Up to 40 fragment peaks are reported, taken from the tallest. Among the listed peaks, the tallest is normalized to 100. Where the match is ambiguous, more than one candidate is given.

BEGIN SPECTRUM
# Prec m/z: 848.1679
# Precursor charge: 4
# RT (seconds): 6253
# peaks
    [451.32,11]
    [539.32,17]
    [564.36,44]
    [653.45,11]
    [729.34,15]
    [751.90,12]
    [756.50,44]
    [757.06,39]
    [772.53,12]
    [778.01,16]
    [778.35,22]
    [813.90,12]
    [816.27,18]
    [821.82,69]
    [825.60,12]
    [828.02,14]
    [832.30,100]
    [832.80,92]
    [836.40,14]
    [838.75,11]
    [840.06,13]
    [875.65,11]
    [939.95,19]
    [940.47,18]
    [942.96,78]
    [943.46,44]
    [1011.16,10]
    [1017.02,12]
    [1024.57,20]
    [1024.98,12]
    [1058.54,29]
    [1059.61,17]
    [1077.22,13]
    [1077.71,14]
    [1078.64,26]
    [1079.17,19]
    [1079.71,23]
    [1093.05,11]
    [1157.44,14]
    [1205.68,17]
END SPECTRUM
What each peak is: 451.32 y1; 539.32 b2; 564.36 y2; 653.45 b3; 729.34 y15+++; 751.90 b9++; 756.50 y10++; 778.35 y16+++; 813.90 y11++; 816.27 b4; 939.95 b12++; 942.96 b20+++; 1024.57 y14++; 1058.54 b6; 1077.71 y6; 1093.05 y15++; 1205.68 b7
Call: [TMTpro]-SFNYIEFHC[Carbamidomethyl]NM[Oxidation]DGYVDRIEDLK[TMTpro]
ID confidence: near certain
Formula: C138[13C]14H227N33[15N]4O46S2 | Precursor error: +2.1 ppm | Share of listed intensity explained: 39% | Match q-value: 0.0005 | Observed mass: 3388.642 Da | Order taken from the database: S1-F2, I5-E6, N10-M11, G13-D16, R17-D20

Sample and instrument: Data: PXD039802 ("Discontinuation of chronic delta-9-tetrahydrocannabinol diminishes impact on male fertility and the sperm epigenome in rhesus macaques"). Derived from Macaca mulatta. Enzymatic digestion was performed using trypsin. Instrument = Orbitrap Fusion. The fragment scans are low resolution (about ±0.5 m/z).